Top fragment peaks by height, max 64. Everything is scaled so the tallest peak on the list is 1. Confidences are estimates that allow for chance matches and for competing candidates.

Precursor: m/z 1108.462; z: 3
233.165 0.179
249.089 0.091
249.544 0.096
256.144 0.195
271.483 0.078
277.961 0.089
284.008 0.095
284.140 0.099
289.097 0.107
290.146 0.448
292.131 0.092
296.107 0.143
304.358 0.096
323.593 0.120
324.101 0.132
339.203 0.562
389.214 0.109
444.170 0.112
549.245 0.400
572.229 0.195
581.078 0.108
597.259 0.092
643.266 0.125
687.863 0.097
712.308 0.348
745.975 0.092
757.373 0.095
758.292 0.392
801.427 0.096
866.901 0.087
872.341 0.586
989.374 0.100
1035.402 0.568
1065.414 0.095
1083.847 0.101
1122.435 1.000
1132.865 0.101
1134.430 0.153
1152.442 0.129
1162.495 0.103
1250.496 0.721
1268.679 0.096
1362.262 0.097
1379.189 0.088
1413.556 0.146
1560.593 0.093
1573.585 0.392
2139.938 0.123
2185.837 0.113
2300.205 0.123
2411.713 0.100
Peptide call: FIPWC(+57.02)QADGSYSPLQC(+57.02)YQSYC(+57.02)YC(+57.02)VDR
Confidence: 0.90
Other candidates: -
Modified residues: carbamidomethylation on C5, carbamidomethylation on C16, carbamidomethylation on C21 and carbamidomethylation on C23
Calculated mass: 3322.3617 Da
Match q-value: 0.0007
Fragment ions:
233.165 0.179 (a2)
249.089 0.091 (unknown)
249.544 0.096 (unknown)
256.144 0.195 (int. PW-CO)
271.483 0.078 (unknown)
277.961 0.089 (unknown)
284.008 0.095 (unknown)
284.140 0.099 (int. PW)
289.097 0.107 (int. C(+57.02)Q)
290.146 0.448 (y2)
292.131 0.092 (int. YQ)
296.107 0.143 (int. C(+57.02)Y-CO)
304.358 0.096 (unknown)
323.593 0.120 (unknown)
324.101 0.132 (int. C(+57.02)Y)
339.203 0.562 (int. PLQ)
389.214 0.109 (y3)
444.170 0.112 (int. PWC(+57.02))
549.245 0.400 (y4)
572.229 0.195 (int. PWC(+57.02)Q)
581.078 0.108 (unknown)
597.259 0.092 (unknown)
643.266 0.125 (int. PWC(+57.02)QA)
687.863 0.097 (unknown)
712.308 0.348 (y5)
745.975 0.092 (unknown)
757.373 0.095 (unknown)
758.292 0.392 (int. PWC(+57.02)QAD)
801.427 0.096 (unknown)
866.901 0.087 (unknown)
872.341 0.586 (y6)
989.374 0.100 (unknown)
1035.402 0.568 (y7)
1065.414 0.095 (unknown)
1083.847 0.101 (unknown)
1122.435 1.000 (y8)
1132.865 0.101 (unknown)
1134.430 0.153 (unknown)
1152.442 0.129 (unknown)
1162.495 0.103 (b10)
1250.496 0.721 (y9)
1268.679 0.096 (unknown)
1362.262 0.097 (unknown)
1379.189 0.088 (unknown)
1413.556 0.146 (y10)
1560.593 0.093 (unknown)
1573.585 0.392 (y11)
2139.938 0.123 (unknown)
2185.837 0.113 (unknown)
2300.205 0.123 (unknown)
2411.713 0.100 (unknown)

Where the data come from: Digestion enzyme: trypsin. Instrument | Q Exactive.